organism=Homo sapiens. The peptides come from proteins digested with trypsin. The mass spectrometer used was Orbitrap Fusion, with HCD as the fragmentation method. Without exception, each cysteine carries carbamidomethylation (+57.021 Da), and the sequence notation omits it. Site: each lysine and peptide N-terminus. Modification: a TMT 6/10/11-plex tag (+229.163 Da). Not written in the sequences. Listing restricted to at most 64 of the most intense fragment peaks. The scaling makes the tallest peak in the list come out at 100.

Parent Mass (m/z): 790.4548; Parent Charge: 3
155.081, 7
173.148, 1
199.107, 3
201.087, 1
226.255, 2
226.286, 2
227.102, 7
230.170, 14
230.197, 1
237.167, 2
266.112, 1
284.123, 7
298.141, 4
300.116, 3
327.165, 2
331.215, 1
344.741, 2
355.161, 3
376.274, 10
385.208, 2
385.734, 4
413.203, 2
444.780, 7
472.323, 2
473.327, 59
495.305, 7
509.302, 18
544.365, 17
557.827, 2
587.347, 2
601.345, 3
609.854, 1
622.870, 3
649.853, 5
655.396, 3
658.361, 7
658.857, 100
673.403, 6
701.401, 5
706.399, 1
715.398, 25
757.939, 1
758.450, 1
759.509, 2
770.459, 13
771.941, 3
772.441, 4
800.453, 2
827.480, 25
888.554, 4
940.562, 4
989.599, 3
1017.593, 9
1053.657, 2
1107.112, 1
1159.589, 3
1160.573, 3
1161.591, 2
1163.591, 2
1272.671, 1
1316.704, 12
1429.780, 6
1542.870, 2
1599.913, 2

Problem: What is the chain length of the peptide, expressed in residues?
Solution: Length: 16 residues.

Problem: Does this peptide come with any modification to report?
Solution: Negative.

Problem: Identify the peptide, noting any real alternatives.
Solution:
  TKAEEPSDLIGPEAPK | 99%

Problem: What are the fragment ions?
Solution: {"int. GP": 155.081, "int. EP-CO": 199.107, "int. AE": 201.087, "int. EP": 227.102, "whole tag": 230.170, "y2(2+)": 237.167, "int. GPE-H2O": 266.112, "int. GPE": 284.123, "int. PEA": 298.141, "int. PSD": 300.116, "b1": 331.215, "b2(2+)": 344.741, "int. GPEA": 355.161, "y1": 376.274, "y5(2+)": 385.734, "int. PSDL": 413.203, "b4(2+)": 444.780, "y2": 473.327, "b5(2+)": 509.302, "y3": 544.365, "b6(2+)": 557.827, "b7(2+)": 601.345, "b8-H2O(2+)": 649.853, "y4-H2O": 655.396, "b8(2+)": 658.857, "y4": 673.403, "b9-H2O(2+)": 706.399, "b9(2+)": 715.398, "b3": 759.509, "y5": 770.459, "b10(2+)": 771.941, "b10(2+) iso1": 772.441, "b11(2+)": 800.453, "y6": 827.480, "b4": 888.554, "y7": 940.562, "a5": 989.599, "b5": 1017.593, "y8": 1053.657, "b8": 1316.704, "b9": 1429.780, "b10": 1542.870}

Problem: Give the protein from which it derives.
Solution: NF-kappa-B-activating protein (NKAP, Q8N5F7), residues 282 to 297.

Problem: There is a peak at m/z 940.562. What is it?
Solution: The signal at m/z 940.562 is annotated y7: the last 7 residues (IGPEAPK), charge 1+.

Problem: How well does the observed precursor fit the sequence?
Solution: theoretical_mz=790.4559; error=-1.4 ppm.

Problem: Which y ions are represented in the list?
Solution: y1, y2, y3, y4, y5, y6, y7 and y8.